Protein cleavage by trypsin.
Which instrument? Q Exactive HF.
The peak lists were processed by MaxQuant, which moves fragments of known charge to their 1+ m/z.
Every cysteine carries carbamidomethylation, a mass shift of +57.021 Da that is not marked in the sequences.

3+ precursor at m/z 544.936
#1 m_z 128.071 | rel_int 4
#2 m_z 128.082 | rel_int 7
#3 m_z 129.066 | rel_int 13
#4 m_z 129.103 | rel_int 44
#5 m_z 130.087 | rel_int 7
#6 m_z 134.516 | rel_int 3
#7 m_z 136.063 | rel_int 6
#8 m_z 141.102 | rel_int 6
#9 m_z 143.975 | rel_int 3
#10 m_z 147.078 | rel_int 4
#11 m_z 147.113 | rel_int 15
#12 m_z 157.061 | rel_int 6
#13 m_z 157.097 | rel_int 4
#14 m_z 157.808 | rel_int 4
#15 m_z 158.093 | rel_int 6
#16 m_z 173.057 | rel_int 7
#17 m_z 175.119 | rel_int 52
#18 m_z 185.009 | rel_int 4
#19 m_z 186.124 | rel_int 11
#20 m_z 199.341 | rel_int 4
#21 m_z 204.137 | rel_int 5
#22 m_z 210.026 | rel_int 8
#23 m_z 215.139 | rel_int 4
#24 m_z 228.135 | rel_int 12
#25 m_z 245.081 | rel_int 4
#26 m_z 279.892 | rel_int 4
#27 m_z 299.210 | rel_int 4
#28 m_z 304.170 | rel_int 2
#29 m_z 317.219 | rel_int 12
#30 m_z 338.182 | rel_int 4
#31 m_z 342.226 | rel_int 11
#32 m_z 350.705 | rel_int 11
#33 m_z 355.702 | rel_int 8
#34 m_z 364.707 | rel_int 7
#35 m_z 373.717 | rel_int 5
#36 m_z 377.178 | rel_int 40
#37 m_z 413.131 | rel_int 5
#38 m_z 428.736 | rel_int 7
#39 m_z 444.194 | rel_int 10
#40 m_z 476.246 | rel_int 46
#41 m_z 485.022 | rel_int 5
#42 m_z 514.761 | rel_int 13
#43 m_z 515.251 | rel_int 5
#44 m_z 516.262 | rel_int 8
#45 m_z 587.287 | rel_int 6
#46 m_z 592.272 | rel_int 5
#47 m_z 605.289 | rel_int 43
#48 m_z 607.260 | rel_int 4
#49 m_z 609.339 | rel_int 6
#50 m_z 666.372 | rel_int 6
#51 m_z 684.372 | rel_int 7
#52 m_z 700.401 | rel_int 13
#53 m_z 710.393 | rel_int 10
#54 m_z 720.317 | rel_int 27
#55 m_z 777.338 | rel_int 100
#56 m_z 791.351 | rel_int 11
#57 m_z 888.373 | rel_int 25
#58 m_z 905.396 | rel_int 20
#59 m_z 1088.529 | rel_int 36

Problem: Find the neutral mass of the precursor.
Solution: From (m/z − 1.00728) × 3 we get 1631.786 Da.

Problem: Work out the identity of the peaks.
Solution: y1-NH3 158.093, int. GD 173.057, y1 175.119, b2 186.124, b3 342.226, b7-H2O++ 355.702, b7++ 364.707, y3 377.178, b8++ 428.736, y8-H2O++ 444.194, y4 476.246, b10++ 514.761, y5 605.289, b7-H2O 710.393, y6 720.317, y7 777.338, y8-NH3 888.373, y8 905.396

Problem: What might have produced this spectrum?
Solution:
1. GKRPSTTQGDEVSDR (0.99)

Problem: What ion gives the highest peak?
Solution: mz=777.338; ion=y7; description=the last 7 residues (GDEVSDR), charge 1+

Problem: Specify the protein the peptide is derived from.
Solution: 25S rRNA (cytosine(2870)-C(5))-methyltransferase (NOP2, P40991, Saccharomyces cerevisiae), residues 34 to 48.

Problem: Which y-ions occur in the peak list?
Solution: y1, y3, y4, y5, y6, y7 and y8.

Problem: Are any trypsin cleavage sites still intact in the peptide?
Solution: The number of missed sites is 1: after K2.